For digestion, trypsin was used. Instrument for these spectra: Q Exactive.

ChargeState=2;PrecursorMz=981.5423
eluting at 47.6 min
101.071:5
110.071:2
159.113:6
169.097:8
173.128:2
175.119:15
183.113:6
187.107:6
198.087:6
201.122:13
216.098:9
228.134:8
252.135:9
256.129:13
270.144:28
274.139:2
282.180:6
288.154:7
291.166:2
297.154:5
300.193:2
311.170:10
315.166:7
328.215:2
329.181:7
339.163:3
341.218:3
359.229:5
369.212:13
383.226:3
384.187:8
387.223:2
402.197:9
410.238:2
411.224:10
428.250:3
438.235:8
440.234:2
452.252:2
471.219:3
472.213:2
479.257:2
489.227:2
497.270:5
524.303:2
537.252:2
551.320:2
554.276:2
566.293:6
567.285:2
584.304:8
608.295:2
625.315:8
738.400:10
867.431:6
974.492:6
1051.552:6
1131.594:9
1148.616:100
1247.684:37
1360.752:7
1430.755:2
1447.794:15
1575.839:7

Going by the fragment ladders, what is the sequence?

The 2+ precursor at m/z 981.5423 corresponds to a neutral mass of 1961.070 Da.

y ions in order from the C-terminus, measured from water plus a proton (19.018):
y1 175.119: +156.101 = R
y3 440.234: +265.115 = a gap that fits H + Q (order open)
y4 554.276: +114.042 = N
y5 625.315: +71.039 = A
y6 738.400: +113.085 = L/I
y7 867.431: +129.031 = E
y9 1051.552: +184.121 = a gap that fits A + L/I (order open)
y10 1148.616: +97.064 = P
y11 1247.684: +99.068 = V
y12 1360.752: +113.068 = L/I
y13 1447.794: +87.042 = S
y14 1575.839: +128.045 = Q
MH+ - last y ion: 386.24 = a stretch that the mass alone does not identify

b series | from N-terminus | start H+ (1.007):
b2 201.122: +200.115 = a gap that fits L/I + S, or T + V (order open)
b3 288.154: +87.032 = S
b4 387.223: +99.069 = V

Result: [200.115 Da]SVQSLVP[184.121 Da]ELAN[265.115 Da]R, incomplete where a mass is shown. L stands for leucine or isoleucine, which have the same mass.

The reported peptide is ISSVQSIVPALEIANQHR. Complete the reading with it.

IS weighs 200.116, for the gap of 200.115.
AL weighs 184.121, for the gap of 184.121.
QH weighs 265.117, for the gap of 265.115.
Whole peptide: calculated 1961.069 Da, measured 1961.070.

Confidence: 99%
Fragment annotation:
Imm-Q 101.071
Imm-H 110.071
int SV-CO 159.113
int PA 169.097
a2 173.128
y1 175.119
b2-H2O 183.113
int SV 187.107
int QS-H2O 198.087
b2 201.122
int QS 216.098
int VQ 228.134
int SSV-H2O 256.129
b3-H2O 270.144
int SSV 274.139
int PAL 282.180
b3 288.154
int SVQ-H2O 297.154
int SIV 300.193
int QSI-H2O 311.170
int SVQ 315.166
int QSI 329.181
a4 359.229
b4-H2O 369.212
b4 387.223
int SSVQ 402.197
int PALE 411.224
int VQSI 428.250
y3 440.234
b5-H2O 497.270
int PALEI 524.303
y4-NH3 537.252
y4 554.276
y10-NH3²⁺ 566.293
b6-H2O 584.304
y5-NH3 608.295
y5 625.315
y6 738.400
y7 867.431
y9 1051.552
y10-NH3 1131.594
y10 1148.616
y11 1247.684
y12 1360.752
y13-NH3 1430.755
y13 1447.794
y14 1575.839